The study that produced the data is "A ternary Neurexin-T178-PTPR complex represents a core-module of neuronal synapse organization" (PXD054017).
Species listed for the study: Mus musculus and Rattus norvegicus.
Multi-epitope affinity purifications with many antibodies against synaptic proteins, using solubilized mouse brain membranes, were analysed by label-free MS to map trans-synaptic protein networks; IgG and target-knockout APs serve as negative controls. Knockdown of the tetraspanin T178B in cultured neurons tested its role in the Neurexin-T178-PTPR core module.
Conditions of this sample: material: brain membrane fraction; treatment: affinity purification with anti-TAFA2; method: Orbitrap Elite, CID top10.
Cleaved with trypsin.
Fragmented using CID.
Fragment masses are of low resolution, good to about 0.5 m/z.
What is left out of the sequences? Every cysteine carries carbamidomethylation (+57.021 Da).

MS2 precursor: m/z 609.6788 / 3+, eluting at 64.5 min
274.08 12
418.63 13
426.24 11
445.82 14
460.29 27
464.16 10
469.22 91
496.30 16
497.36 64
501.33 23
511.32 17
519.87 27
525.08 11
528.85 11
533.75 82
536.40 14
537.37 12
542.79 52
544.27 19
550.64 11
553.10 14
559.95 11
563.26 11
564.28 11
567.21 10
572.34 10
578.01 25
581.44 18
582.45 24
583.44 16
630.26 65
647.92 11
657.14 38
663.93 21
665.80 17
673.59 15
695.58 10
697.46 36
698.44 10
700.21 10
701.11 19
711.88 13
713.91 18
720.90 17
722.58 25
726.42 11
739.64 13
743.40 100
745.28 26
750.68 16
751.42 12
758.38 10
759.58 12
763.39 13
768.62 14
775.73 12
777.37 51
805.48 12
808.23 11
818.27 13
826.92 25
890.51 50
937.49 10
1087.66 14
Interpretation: RGLVAPQNTFLENIVR
Reliability: secure, 99%
Modified residues: none
Elemental formula: C81H135N25O23
Calculated mass: 1826.0163 Da
Precursor error: -0.9 ppm
Bonds covered: 9 of 15
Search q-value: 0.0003
Marked peaks: [(274.08, "y2"), (426.24, "b4"), (445.82, "y7(2+)"), (460.29, "b9-H2O(2+)"), (469.22, "b9(2+)"), (496.30, "y8(2+)"), (497.36, "b5"), (501.33, "y4"), (533.75, "b10-H2O(2+)"), (542.79, "b10(2+)"), (630.26, "y5"), (663.93, "b12(2+)"), (665.80, "y11(2+)"), (711.88, "b13-H2O(2+)"), (720.90, "b13(2+)"), (726.42, "y6-NH3"), (743.40, "y6"), (768.62, "b14-H2O(2+)"), (777.37, "b14(2+)"), (826.92, "b15(2+) or y15-H2O(2+)"), (890.51, "y7"), (937.49, "b9")]